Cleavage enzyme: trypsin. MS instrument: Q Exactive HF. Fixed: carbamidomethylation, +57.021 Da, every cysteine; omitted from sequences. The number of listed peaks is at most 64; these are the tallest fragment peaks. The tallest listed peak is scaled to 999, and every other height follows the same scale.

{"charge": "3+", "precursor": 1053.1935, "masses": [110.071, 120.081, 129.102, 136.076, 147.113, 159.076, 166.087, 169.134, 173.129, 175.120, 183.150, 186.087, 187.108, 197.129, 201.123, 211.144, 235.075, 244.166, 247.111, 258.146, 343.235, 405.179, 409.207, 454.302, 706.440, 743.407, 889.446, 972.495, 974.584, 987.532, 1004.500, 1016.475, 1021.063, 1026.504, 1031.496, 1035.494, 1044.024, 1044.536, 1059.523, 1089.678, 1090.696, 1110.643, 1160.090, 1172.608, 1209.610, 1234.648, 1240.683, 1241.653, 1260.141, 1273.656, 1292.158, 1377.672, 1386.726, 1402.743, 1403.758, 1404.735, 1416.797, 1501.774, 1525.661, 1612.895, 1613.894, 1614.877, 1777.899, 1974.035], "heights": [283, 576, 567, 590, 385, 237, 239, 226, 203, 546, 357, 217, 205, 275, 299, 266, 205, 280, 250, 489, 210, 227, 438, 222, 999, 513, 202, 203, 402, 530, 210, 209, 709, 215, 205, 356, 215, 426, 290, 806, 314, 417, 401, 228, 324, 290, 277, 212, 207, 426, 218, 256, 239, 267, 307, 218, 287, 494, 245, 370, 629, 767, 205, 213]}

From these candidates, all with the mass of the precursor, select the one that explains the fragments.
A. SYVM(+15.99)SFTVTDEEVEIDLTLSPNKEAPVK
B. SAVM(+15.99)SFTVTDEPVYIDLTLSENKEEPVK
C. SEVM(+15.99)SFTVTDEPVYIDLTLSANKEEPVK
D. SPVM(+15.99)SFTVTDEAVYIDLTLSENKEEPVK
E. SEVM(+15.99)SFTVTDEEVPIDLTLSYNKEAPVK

Which one? B, SAVM(+15.99)SFTVTDEPVYIDLTLSENKEEPVK. Ion types: b and y; matched: 2 for A, 18 for B, 2 for C, 10 for D and 2 for E.

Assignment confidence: confident
Labelled peaks: y1 147.11 | y3 343.24 | y8 972.50 | y9 1059.52 | y10 1172.61 | y11 1273.66 | y12 1386.73 | y13 1501.77 | y14 1614.88 | y15 1777.90 | y17 1974.04 | y17(2+) 987.53 | y20(2+) 1160.09 | y21(2+) 1209.61 | y22(2+) 1260.14 | b2 159.08 | b3 258.15 | b4 405.18 | y1-H2O 129.10 | b14-H2O 1525.66 | imm(F) 120.08 | imm(Y) 136.08